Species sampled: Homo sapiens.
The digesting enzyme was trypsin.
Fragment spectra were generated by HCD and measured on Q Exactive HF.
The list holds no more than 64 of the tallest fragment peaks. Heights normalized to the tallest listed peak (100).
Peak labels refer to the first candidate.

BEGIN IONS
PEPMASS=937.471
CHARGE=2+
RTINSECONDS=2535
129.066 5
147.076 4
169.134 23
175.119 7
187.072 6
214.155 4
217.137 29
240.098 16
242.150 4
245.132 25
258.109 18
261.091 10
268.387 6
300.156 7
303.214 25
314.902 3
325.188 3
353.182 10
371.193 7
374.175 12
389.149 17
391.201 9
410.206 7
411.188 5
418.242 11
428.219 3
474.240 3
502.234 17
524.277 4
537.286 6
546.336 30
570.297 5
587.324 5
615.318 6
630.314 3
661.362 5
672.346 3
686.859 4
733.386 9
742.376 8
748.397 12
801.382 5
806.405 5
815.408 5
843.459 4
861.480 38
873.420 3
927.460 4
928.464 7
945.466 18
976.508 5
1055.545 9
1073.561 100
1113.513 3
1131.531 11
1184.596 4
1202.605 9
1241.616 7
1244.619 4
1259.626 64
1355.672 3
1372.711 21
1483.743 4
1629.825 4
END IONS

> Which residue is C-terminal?
Lysine, written K.

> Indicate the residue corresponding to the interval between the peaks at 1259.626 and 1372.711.
Gap: 113.085 | Match: leucine or isoleucine (L/I) | Residue mass: 113.084

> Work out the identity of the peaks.
y2 +RK at 303.21; y3 +D at 418.24; y4 +K at 546.34; y5 +D at 661.36; y6 +S at 748.40; y7 +L at 861.48; y8 +D at 976.51; y9 +P at 1073.56; y9 2+ at 537.29; y10 +E at 1202.61; y11 +G at 1259.63; y11 2+ at 630.31; y12 +L at 1372.71; y12 2+ at 686.86; y14 +EQ at 1629.83; y14 2+ at 815.41; b2 +LM at 245.13; b3 +E at 374.18; b4 +Q at 502.23; b5 +L at 615.32; b6 +G at 672.35; b7 +E at 801.38; y9-H2O at 1055.55; y10-H2O at 1184.60; y11-H2O at 1241.62; y12-NH3 at 1355.67; y13-NH3 at 1483.74; y13-NH3 2+ at 742.38; y14-H2O 2+ at 806.41; a2 at 217.14; a4 at 474.24; a5 at 587.32; p-H2O 2+ at 928.46; int. GE at 187.07; int. QL-CO at 214.16; int. EQ-H2O at 240.10; int. QL at 242.15; int. EQ at 258.11; int. ME at 261.09; int. LGE at 300.16; int. EQL-H2O at 353.18; int. EQL at 371.19; int. MEQ at 389.15

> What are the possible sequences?
  LMEQLGEPDLSDKDRK [0.99]

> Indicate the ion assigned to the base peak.
The ion observed at m/z 1073.561 is y9. It represents the last 9 residues (PDLSDKDRK), charge 1+.

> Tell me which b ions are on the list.
b2, b3, b4, b5, b6 and b7.

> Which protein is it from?
Acetyl-CoA carboxylase 2 (ACACB, O00763), residues 2258 to 2273.